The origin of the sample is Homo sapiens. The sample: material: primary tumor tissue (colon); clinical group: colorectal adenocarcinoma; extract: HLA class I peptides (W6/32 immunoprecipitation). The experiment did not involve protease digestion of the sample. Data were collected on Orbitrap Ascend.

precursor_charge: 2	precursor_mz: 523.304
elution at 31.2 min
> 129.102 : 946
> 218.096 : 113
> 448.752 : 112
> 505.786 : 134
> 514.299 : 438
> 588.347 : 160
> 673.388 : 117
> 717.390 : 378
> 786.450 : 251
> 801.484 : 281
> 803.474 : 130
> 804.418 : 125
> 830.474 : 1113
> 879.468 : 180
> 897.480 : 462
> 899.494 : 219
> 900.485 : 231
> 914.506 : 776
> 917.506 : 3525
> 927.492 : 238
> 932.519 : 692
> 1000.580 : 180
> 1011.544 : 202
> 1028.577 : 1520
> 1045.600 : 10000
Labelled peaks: 448.752 = b8-H2O^2, 514.299 = prec-H2O^2, 588.347 = y5, 717.390 = y6, 786.450 = b7, 830.474 = y7, 897.480 = b8-NH3, 899.494 = y8-H2O, 900.485 = y8-NH3, 914.506 = b8, 917.506 = y8, 1045.600 = prec
ID: KSLERATQL
How sure: almost certain, 99%
Alternative assignments: nothing close
Formula: C44H80N14O15
Matched intensity: 78%
Backbone bonds with an ion: 6 of 8
Residues whose order the peaks leave open: R5-T7